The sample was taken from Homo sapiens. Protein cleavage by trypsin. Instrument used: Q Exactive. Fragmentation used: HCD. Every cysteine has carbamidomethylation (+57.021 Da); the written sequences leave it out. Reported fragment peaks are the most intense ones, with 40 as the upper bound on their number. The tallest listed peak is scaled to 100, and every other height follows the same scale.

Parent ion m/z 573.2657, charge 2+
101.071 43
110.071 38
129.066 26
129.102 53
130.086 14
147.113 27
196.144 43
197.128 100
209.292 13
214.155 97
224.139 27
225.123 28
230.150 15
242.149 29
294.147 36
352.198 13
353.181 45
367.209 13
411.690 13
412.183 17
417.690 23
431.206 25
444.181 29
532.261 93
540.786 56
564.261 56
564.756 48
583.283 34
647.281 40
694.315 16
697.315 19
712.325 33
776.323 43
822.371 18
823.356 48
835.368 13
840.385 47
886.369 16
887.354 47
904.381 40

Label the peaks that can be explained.
y1 +K: 147.113
y2 +M(ox): 294.147
y3 +H: 431.206
y5 +SE: 647.281
y6 +E: 776.323
y7 +Q: 904.381
b2 +QI: 242.149
y1-H2O: 129.102
y1-NH3: 130.086
y2-CH4SO: 230.150
y3-CH4SO: 367.209
y5-CH4SO: 583.283
y6-CH4SO: 712.325
y7-CH4SO: 840.385
y7-H2O: 886.369
y7-NH3: 887.354
y7-NH3^2+: 444.181
b2-H2O: 224.139
b2-NH3: 225.123
b3-H2O: 352.198
b3-NH3: 353.181
b6-H2O: 697.315
b7-H2O^2+: 417.690
a1: 101.071
a2: 214.155
precursor-H2O^2+: 564.261
precursor-NH3^2+: 564.756
imm(H): 110.071

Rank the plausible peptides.
QIQESEHM(ox)K
Assignment confidence: near certain, 99%

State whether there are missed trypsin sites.
Zero.

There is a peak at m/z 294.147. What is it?
The ion y2 gives the peak at m/z 294.147; it corresponds to the last 2 residues (MK), charge 1+.